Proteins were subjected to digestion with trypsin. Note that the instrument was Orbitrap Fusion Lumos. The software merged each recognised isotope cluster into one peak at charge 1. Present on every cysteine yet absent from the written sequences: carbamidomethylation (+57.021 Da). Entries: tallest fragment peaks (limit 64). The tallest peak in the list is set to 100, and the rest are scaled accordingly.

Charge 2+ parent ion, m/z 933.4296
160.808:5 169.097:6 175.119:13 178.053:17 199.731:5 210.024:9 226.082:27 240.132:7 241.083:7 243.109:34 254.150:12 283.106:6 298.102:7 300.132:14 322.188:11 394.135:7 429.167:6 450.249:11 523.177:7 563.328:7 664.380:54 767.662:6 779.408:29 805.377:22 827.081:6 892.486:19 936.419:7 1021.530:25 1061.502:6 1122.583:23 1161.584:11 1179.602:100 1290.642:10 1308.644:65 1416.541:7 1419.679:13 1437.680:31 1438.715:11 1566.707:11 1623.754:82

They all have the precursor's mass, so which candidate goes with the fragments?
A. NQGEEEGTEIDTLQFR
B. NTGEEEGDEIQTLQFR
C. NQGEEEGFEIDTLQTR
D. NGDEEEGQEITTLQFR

A
b and y ions matched: 17 for A, 5 for B, 10 for C and 5 for D.

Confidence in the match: 99%
Explained peaks: 1179.602 -> y10+, 1623.754 -> y14+, 1308.644 -> y11+, 664.380 -> y5+, 243.109 -> b2+, 1437.680 -> y12+, 779.408 -> y6+, 226.082 -> b2-NH3+, 1021.530 -> y8+, 1122.583 -> y9+, 892.486 -> y7+, 300.132 -> b3+, 1419.679 -> y12-H2O+, 175.119 -> y1+, 322.188 -> y2+, 1161.584 -> y10-H2O+, 450.249 -> y3+, 1566.707 -> y13+, 1290.642 -> y11-H2O+, 563.328 -> y4+, 429.167 -> b4+, 283.106 -> b3-NH3+